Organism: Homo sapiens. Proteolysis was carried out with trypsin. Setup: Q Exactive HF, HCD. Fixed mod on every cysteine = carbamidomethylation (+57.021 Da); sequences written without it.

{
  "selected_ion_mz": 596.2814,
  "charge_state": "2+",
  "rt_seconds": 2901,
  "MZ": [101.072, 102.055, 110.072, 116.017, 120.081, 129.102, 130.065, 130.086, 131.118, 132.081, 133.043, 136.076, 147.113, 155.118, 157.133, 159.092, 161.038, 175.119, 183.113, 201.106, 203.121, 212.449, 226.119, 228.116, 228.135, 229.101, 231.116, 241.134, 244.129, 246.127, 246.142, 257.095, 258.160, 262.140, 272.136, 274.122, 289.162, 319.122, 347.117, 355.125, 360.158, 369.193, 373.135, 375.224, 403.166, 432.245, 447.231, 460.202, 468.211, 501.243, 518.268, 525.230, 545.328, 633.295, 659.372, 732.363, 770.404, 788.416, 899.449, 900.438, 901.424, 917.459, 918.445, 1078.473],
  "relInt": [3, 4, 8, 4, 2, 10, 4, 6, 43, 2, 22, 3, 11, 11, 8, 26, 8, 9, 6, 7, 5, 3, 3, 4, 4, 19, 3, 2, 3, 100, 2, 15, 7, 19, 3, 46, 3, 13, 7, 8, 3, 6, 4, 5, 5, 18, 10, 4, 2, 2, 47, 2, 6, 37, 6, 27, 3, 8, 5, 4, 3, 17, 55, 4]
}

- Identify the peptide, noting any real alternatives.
  LCWVDAGTNR - 0.99

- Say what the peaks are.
  immonium C(cam) 133.043; immonium W 159.092; y1 175.119; a2 246.127; y2-NH3 272.136; b2 274.122; y2 289.162; internal CW-CO 319.122; internal CW 347.117; y4 447.231; b3 460.202; y5-NH3 501.243; y5 518.268; y6 633.295; y7 732.363; y8-H2O 900.438; y8-NH3 901.424; y8 918.445; y9 1078.473

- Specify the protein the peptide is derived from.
  Nidogen-1 (NID1, P14543), residues 1123 to 1132.

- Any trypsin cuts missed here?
  Zero missed sites.

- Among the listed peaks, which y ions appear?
  y1, y2, y4, y5, y6, y7, y8 and y9.